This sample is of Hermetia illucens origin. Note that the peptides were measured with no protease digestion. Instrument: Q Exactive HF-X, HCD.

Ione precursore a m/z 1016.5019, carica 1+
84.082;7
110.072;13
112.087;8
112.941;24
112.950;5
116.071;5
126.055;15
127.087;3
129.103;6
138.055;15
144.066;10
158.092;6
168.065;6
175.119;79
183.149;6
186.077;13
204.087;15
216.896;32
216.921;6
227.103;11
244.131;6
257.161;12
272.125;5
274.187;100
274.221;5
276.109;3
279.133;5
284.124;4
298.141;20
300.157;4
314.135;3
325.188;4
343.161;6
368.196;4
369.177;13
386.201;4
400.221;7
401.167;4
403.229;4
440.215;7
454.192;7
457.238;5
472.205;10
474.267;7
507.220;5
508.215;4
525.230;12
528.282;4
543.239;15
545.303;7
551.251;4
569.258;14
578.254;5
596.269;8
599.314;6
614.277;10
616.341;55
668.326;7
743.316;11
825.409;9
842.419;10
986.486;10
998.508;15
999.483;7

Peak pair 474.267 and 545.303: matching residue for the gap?
They sit 71.036 apart, and that matches alanine (A) (residue mass 71.037).

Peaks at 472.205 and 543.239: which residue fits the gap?
Delta = 71.034; match: alanine (A) (residue mass 71.037).

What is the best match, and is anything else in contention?
SSPEAAAEVR
Assignment confidence: confident

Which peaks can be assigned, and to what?
y2 274.187
y1 175.119
y6 616.341
int(PEA) 298.141
b6 543.239
int(PEAAAE) 569.258
int(PEAA) 369.177
b6-H2O 525.230
b8 743.316
int(PE) 227.103
b5 472.205
b7 614.277
y8-NH3 825.409
b7-H2O 596.269
imm. R-NH3 112.087
y5 545.303
precursor-NH3 999.483
b5-H2O 454.192
y4 474.267
int(PEAAA) 440.215
a3 244.131
y6-NH3 599.314
int(EAAA) 343.161
b3 272.125
y3 403.229
int(AEV) 300.157
y5-NH3 528.282
b4 401.167
int(SPE) 314.135

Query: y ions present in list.
y1, y2, y3, y4, y5 and y6.

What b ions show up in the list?
b3, b4, b5, b6, b7 and b8.

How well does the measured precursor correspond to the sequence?
Against the calculated m/z of 1016.5007, the error is +1.2 ppm.

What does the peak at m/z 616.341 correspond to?
Ion: y6. m/z: 616.341. Corresponds to the last 6 residues (AAAEVR), charge 1+.